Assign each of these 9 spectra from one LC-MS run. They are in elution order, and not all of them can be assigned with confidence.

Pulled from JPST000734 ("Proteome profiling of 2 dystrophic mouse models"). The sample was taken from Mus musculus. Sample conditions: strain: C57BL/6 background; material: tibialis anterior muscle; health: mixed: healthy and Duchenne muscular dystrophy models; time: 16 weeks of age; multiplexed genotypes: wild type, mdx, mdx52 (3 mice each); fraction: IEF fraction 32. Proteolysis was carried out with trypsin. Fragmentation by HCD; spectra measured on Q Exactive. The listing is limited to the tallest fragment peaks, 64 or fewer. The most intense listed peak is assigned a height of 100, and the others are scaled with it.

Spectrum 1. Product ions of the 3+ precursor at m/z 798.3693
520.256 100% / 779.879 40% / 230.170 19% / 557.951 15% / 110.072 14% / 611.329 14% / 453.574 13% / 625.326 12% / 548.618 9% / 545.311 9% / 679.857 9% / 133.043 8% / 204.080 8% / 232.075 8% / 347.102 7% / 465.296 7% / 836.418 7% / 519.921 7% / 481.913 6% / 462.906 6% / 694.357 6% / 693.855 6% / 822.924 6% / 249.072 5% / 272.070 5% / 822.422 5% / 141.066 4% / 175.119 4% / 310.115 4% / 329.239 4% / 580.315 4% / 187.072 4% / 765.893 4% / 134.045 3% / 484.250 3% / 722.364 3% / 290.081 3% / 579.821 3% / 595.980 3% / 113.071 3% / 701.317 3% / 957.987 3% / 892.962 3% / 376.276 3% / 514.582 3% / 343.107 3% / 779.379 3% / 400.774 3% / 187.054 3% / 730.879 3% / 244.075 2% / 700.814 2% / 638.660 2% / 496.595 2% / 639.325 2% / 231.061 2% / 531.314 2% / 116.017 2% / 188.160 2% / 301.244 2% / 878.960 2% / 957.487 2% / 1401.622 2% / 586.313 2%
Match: (+229.16)-VNK(+229.16)EC(+57.02)C(+57.02)HGDLLEC(+57.02)ADD
ID confidence: near certain
Other candidates: none found
Backbone bonds with an ion: 13 of 15
Observed mass: 2392.086 Da
Order not fixed by the main ion series: N2-K3, C13-A14
Ion assignments:
mz,ion
779.879,b9++
230.170,intact tag
110.072,Imm-H
625.326,b6++
545.311,b5++
133.043,Imm-C(cam)
347.102,int. C(+57.02)AD
465.296,b4++
836.418,b10++
694.357,b7++ isotope
693.855,b7++
249.072,y2
310.115,int. HGD
329.239,b1
134.045,y1
722.364,b8++
957.987,b12++ isotope
892.962,b11++
400.774,b3++
231.061,y2-H2O
301.244,a1
957.487,b12++

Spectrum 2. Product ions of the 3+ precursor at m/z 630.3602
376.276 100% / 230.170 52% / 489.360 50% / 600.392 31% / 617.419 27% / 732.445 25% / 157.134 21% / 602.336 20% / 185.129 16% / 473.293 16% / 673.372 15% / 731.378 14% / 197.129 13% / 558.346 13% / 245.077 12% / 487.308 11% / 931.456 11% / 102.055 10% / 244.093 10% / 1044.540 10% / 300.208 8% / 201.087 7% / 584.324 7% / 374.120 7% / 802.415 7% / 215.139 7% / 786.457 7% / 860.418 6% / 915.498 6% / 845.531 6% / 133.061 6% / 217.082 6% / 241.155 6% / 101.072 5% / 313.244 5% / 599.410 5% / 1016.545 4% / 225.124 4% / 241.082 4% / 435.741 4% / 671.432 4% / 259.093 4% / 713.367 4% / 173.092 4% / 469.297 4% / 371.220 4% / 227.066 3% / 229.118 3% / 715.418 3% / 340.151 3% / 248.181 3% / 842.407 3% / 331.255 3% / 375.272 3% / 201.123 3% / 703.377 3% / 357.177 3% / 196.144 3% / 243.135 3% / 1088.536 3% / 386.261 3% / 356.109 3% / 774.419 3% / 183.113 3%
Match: IAEK(+229.16)DEEIDQLK(+229.16)
ID confidence: near certain
Other candidates: none found
Backbone bonds with an ion: 9 of 11
Observed mass: 1888.059 Da
Order not fixed by the main ion series: I1-A2, E3-K4
Ion assignments:
mz,ion
376.276,y1
230.170,intact tag
489.360,y2
600.392,y3-NH3
617.419,y3
732.445,y4
157.134,a2
602.336,int. EK(+229.16)D
185.129,b2
473.293,int. K(+229.16)D
673.372,int. AEK(+229.16)D
731.378,int. EK(+229.16)DE
558.346,int. AEK(+229.16)
245.077,int. DE
487.308,int. EK(+229.16)
102.055,Imm-E
244.093,int. DQ
1044.540,b7
201.087,int. AE
584.324,int. EK(+229.16)D-H2O
374.120,int. DEE
215.139,int. EI-CO
786.457,b5
915.498,b6
845.531,y5
217.082,int. DE-CO
101.072,Imm-Q
599.410,y3-H2O
1016.545,a7
225.124,int. EI-H2O
241.082,int. EE-H2O
671.432,b4
259.093,int. EE
173.092,int. AE-CO
469.297,int. EK(+229.16)-H2O
227.066,int. DE-H2O
229.118,int. ID
715.418,y4-NH3
201.123,int. ID-CO
357.177,int. IDQ
243.135,int. EI
356.109,int. DEE-H2O

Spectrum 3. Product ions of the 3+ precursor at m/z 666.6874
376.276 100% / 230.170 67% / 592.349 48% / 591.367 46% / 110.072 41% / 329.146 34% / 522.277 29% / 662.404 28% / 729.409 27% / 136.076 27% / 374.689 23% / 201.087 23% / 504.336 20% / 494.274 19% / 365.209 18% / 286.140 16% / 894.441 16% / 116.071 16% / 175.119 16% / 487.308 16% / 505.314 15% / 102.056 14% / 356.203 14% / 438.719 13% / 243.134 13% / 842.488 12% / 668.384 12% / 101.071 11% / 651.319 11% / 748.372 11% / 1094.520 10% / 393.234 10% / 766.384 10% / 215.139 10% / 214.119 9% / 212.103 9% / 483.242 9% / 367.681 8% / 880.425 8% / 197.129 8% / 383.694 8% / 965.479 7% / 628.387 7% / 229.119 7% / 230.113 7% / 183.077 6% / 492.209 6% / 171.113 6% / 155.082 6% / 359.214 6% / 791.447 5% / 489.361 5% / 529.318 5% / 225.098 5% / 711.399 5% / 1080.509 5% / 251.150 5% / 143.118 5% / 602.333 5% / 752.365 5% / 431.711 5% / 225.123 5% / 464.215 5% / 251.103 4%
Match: (+229.16)-YEE(+14.02)TQAELEASQK(+229.16)
ID confidence: toss-up
Other candidates: none found
Observed mass: 1997.040 Da
Ion assignments:
mz,ion
376.276,y1
230.170,intact tag
591.367,y3
329.146,int. QAE
522.277,b2
662.404,y4
136.076,Imm-Y
504.336,y2
894.441,b5
487.308,y2-NH3
102.056,Imm-E
101.071,Imm-Q
748.372,b4-H2O
1094.520,b7
393.234,b1
766.384,b4
965.479,b6
791.447,y5

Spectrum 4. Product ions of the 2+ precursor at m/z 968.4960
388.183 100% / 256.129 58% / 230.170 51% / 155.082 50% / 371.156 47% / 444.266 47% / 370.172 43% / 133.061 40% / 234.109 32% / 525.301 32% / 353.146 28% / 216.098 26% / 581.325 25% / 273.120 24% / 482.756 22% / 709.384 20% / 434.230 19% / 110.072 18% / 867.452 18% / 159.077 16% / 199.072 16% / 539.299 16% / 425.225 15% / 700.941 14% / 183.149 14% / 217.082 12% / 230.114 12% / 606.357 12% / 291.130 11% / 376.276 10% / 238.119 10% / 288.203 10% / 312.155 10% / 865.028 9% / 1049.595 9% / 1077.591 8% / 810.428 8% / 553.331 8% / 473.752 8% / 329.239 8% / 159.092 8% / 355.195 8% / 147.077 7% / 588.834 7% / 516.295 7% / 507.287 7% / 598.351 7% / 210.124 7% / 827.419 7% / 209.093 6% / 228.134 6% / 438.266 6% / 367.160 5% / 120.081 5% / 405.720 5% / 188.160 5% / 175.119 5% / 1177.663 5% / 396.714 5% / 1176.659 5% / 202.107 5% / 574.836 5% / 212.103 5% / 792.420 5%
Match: (+229.16)-VDHQTGPIVWGEPGTN
ID confidence: near certain
Other candidates: none found
Backbone bonds with an ion: 12 of 15
Observed mass: 1934.977 Da
Order not fixed by the main ion series: P7-I8, W10-E12
Ion assignments:
mz,ion
388.183,y4
256.129,int. TGP
230.170,intact tag
155.082,int. GP
371.156,y4-NH3
444.266,b2
370.172,y4-H2O
133.061,y1
234.109,y2
216.098,y2-H2O
581.325,b3
273.120,y3-H2O
709.384,b4
110.072,Imm-H
867.452,b6
159.077,int. TG
539.299,b8++
217.082,y2-NH3
230.114,int. QT
291.130,y3
238.119,int. TGP-H2O
1049.595,a8
1077.591,b8
810.428,b5
553.331,a3
329.239,b1
159.092,Imm-W
588.834,b9++
1177.663,b9 isotope
1176.659,b9
212.103,int. QT-H2O
792.420,b5-H2O

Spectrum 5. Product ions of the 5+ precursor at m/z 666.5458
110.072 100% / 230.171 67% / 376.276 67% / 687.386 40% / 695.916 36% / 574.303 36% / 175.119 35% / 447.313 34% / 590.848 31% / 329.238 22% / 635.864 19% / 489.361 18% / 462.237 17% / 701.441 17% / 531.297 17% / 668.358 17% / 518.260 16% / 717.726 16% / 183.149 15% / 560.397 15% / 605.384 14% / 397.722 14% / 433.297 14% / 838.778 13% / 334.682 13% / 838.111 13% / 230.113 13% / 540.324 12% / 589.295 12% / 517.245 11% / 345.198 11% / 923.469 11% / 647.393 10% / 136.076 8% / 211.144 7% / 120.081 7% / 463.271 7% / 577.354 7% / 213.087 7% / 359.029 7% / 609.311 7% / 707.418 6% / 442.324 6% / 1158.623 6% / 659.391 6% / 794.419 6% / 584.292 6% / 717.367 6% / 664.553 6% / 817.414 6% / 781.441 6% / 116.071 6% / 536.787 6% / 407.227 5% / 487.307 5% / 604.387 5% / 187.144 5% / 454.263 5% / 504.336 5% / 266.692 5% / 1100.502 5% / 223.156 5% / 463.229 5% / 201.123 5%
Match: (+229.16)-DSVHLTWEPPDDDGGSPLTGYVVEK(+229.16)R via the M+1 peak
ID confidence: very likely
Other candidates: none found
Backbone bonds with an ion: 10 of 25
Observed mass: 3327.693 Da (M+1 peak)
Order not fixed by the main ion series: S2-V3, T6-S16, G20-E24
Ion assignments:
mz,ion
110.072,Imm-H
230.171,intact tag
695.916,y10++
175.119,y1
590.848,y8++
531.297,b3
668.358,b4
334.682,b4++
540.324,y7++
345.198,b1
647.393,y9++
136.076,Imm-Y
781.441,b5
266.692,y2++

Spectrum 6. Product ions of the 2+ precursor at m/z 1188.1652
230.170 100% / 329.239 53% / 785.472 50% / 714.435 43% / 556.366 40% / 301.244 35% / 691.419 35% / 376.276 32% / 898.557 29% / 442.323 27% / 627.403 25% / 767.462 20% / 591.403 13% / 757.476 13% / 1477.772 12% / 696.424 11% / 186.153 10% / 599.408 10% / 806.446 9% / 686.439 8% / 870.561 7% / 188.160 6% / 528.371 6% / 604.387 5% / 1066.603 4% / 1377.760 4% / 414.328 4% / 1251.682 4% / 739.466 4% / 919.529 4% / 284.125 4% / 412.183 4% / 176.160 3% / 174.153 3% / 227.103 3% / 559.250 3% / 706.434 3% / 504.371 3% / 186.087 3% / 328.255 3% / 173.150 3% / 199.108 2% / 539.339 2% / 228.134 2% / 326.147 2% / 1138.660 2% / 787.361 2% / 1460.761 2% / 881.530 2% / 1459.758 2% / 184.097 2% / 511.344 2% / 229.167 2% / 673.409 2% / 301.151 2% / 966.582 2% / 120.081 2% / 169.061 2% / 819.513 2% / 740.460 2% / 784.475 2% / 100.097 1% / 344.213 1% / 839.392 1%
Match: (+229.16)-VLNASAIPEGQFIDSK(+100.02)K(+229.16)
ID confidence: very likely
Other candidates: none found
Backbone bonds with an ion: 14 of 16
Observed mass: 2374.316 Da
Order not fixed by the main ion series: P8-E9, G10-Q11
Ion assignments:
mz,ion
230.170,intact tag
329.239,b1
785.472,b6
714.435,b5
556.366,b3
301.244,a1
691.419,y3
376.276,y1
898.557,b7
442.323,b2
627.403,b4
767.462,b6-H2O
757.476,a6
1477.772,y10
696.424,b5-H2O
599.408,a4
806.446,y4
686.439,a5
870.561,a7
528.371,a3
604.387,y2
1066.603,y6
414.328,a2
1251.682,y8
919.529,y5
284.125,int. PEG
412.183,int. PEGQ
227.103,int. PE
559.250,int. PEGQF
186.087,int. NA
199.108,int. PE-CO
539.339,b3-NH3
228.134,int. LN
1460.761,y10-H2O isotope
881.530,b7-NH3
1459.758,y10-H2O
673.409,y3-H2O
120.081,Imm-F

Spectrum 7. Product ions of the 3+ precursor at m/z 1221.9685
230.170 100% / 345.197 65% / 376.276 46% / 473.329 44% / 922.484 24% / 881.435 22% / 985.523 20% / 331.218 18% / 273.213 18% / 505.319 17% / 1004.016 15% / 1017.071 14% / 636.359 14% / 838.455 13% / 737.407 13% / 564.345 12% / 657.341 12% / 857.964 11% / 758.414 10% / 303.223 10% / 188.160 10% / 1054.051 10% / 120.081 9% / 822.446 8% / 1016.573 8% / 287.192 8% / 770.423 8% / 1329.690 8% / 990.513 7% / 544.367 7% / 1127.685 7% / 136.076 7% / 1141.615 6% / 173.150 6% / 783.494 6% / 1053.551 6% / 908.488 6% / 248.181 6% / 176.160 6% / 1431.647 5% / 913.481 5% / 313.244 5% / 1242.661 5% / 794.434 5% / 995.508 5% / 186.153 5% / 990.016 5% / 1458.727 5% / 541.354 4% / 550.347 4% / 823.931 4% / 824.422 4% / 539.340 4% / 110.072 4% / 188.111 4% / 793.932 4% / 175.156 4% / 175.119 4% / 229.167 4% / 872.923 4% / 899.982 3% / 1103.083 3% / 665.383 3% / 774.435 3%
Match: (+229.16)-DPTNIK(+229.16)W(+15.99)GEAGAEYVVESTGVFTTMEK(+229.16) via the M+1 peak
ID confidence: very likely
Other candidates: none found
Backbone bonds with an ion: 22 of 26
Observed mass: 3662.884 Da (M+1 peak)
Order not fixed by the main ion series: P2-N4, G8-E9, G20-V21
Ion assignments:
mz,ion
230.170,intact tag
345.197,b1
376.276,y1
922.484,b13++
985.523,y6
505.319,y2
1004.016,b14++
636.359,y3
838.455,y5
737.407,y4
564.345,b6++
657.341,b4
857.964,b12++
758.414,b9++
1054.051,b15++ isotope
120.081,Imm-F
822.446,b11++
770.423,b5
1329.690,y10
1127.685,b6
136.076,Imm-Y
1141.615,y8
783.494,int. PTNIK(+229.16)
1053.551,b15++
913.481,b13-H2O++
1242.661,y9
794.434,b10++ isotope
995.508,b14-NH3++
1458.727,y11
793.932,b10++
1103.083,b16++
665.383,b7++

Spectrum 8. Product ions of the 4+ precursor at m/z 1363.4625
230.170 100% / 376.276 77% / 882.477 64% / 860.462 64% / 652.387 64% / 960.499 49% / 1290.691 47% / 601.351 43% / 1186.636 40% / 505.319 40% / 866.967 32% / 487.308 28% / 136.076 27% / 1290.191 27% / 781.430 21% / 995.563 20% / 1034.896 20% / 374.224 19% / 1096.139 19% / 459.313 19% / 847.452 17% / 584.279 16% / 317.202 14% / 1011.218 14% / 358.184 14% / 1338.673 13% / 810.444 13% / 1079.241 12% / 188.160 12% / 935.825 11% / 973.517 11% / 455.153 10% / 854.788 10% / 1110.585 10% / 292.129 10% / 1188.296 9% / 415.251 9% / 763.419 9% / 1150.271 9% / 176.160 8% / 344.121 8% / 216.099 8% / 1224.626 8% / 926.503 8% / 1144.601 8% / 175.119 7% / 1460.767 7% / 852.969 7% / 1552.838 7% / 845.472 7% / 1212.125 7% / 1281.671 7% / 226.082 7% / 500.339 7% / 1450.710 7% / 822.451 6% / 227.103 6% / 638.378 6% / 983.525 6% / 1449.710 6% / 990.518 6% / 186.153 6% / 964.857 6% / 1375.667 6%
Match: (+229.16)-SGINPFDSQEAK(+229.16)PYK(+229.16)NDPEILAMTNLVSAYQNNDITEFEK(+229.16) via the M+3 peak
ID confidence: very likely
Other candidates: (+229.16)-SGINPFDSQEAK(+229.16)PYK(+229.16)NDPEILAMTN(+0.98)LVSAYQNNDITEFEK(+229.16) via the M+2 peak, long shot
The extra dalton could be deamidation or an isotope peak.
Backbone bonds with an ion: 23 of 39
Observed mass: 5449.821 Da (M+3 peak)
Order not fixed by the main ion series: P5-F6, S8-A11, P13-D17, P18-E19, M23-N25, L26-Q31
Ion assignments for the first candidate:
mz,ion
230.170,intact tag
376.276,y1
882.477,y5
860.462,b17+++
652.387,y3
960.499,b7
1290.691,b17++ isotope
601.351,b4
505.319,y2
866.967,b12++
487.308,b3
136.076,Imm-Y
1290.191,b17++
781.430,y4
995.563,y6
1034.896,b22+++
374.224,b2
459.313,a3
847.452,int. PYK(+229.16)ND
317.202,b1
1011.218,b21+++
1338.673,y9
935.825,b19+++
973.517,b20+++
1110.585,y7
292.129,int. YQ
763.419,y4-H2O
1150.271,b25+++
344.121,int. NND
216.099,int. SQ
1224.626,y8
845.472,b6
1281.671,b17-NH3++
1450.710,y10-NH3 isotope
227.103,int. PE
1449.710,y10-NH3
1375.667,b11

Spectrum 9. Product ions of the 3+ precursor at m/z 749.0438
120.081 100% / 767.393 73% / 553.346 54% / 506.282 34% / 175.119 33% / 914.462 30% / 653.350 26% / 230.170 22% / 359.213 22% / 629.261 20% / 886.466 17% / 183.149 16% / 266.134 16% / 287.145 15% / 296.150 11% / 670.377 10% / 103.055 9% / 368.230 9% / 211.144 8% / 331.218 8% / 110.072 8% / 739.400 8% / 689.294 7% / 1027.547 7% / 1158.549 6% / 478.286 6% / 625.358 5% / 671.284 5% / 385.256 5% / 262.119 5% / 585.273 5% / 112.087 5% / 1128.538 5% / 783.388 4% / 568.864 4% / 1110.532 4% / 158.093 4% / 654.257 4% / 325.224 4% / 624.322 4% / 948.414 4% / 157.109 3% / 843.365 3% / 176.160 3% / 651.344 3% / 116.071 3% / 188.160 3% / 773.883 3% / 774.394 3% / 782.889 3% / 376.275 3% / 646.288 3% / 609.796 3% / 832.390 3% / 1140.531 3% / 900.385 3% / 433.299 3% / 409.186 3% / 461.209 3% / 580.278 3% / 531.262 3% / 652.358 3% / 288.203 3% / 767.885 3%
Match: (+229.16)-EFFNFLPLSSQDPAPIR, carrying a calcium ion in place of two protons (+37.947 Da) at an undetermined site
ID confidence: very likely
Other candidates: none found
Observed mass: 2244.110 Da
Ion assignments:
mz,ion
120.081,Imm-F
767.393,b4
553.346,y5
506.282,b2
175.119,y1
914.462,b5
653.350,b3
230.170,intact tag
359.213,b1
886.466,a5
183.149,int. LP-CO
368.230,y3-NH3
211.144,int. LP
331.218,a1
739.400,a4
689.294,y6-NH3
1027.547,b6
478.286,a2
625.358,a3
385.256,y3
262.119,int. FN
112.087,Imm-R-NH3
158.093,y1-NH3
157.109,y1-H2O
609.796,y11++
409.186,int. FFN
461.209,y8++
288.203,y2